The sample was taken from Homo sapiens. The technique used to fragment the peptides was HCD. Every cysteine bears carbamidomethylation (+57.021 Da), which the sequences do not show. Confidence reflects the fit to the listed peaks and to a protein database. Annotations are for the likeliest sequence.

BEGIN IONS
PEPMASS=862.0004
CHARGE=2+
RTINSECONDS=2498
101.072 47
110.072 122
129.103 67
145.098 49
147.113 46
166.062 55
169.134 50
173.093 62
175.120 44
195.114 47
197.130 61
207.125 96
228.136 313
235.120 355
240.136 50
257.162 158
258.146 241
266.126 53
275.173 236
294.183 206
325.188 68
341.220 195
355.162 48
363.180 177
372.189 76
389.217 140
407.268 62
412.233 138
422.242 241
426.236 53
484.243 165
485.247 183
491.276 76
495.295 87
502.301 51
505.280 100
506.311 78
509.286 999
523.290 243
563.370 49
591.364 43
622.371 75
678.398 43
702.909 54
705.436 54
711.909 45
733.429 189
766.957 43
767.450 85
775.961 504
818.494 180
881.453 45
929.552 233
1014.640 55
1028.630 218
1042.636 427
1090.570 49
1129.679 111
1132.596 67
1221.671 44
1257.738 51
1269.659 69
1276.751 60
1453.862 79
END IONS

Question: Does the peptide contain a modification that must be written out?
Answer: Nope.

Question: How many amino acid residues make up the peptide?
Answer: The peptide is 16 residues long.

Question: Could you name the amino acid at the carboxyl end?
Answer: Lysine (K).

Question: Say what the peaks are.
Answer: y1 at 147.113; y2 at 275.173; y3 at 412.233; y4 at 509.286; y5 at 622.371; y7 at 818.494; y9 at 1028.630; y10 at 1129.679; y11 at 1257.738; y13 at 1453.862; y14 2+ at 775.961; b2 at 173.093; y1-H2O at 129.103; y2-H2O at 257.162; y2-NH3 at 258.146; y4-H2O at 491.276; y9-NH3 2+ at 506.311; y14-H2O 2+ at 766.957; y14-NH3 2+ at 767.450; a2 at 145.098; int PPV at 294.183; int PVQ at 325.188; int PHQ at 363.180; int PLPV at 407.268; int PPVQ at 422.242; int PVQT at 426.236; int PPVQT at 523.290; Imm-Q at 101.072; Imm-H at 110.072

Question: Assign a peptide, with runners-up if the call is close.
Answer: TAPPVQTPLPVIPHQK
Match confidence: 0.99

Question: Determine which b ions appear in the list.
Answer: b2.

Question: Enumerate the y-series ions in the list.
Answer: y1, y2, y3, y4, y5, y7, y9, y10, y11, y13 and y14.